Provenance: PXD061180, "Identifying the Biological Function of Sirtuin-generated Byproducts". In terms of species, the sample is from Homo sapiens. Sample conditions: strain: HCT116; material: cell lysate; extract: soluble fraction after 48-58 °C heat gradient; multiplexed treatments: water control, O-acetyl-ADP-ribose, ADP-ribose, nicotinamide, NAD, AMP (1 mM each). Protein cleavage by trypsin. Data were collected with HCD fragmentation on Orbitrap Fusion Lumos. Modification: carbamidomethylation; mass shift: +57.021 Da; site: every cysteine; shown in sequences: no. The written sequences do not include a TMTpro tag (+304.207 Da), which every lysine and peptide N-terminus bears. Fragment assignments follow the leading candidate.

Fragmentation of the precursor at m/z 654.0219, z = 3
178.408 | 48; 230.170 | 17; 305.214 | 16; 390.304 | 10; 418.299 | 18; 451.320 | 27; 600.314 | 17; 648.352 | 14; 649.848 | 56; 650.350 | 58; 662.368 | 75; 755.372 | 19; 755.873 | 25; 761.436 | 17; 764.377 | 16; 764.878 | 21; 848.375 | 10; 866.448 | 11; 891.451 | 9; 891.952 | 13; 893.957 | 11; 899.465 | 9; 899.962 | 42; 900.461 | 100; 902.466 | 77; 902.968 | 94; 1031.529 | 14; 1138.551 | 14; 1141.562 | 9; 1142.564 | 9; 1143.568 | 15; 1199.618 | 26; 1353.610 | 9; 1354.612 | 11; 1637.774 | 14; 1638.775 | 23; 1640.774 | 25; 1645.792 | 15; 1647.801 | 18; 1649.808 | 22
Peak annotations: tag ion at 305.214, a(1) at 390.304, b(1) at 418.299, y(1) at 451.320, y(9)^2 at 600.314, precursor-NH3^3 at 648.352, y(10)^2 at 649.848, y(10)^2+i at 650.350, b(3) at 662.368, b(4) at 761.436, y(7) at 1031.529, y(9) at 1199.618
Potential peptides:
1. IEDVPAPSTSADK, carrying a sodium ion in place of a proton (+21.982 Da) at an undetermined site | tentative, 40%
2. something else | tentative, 60%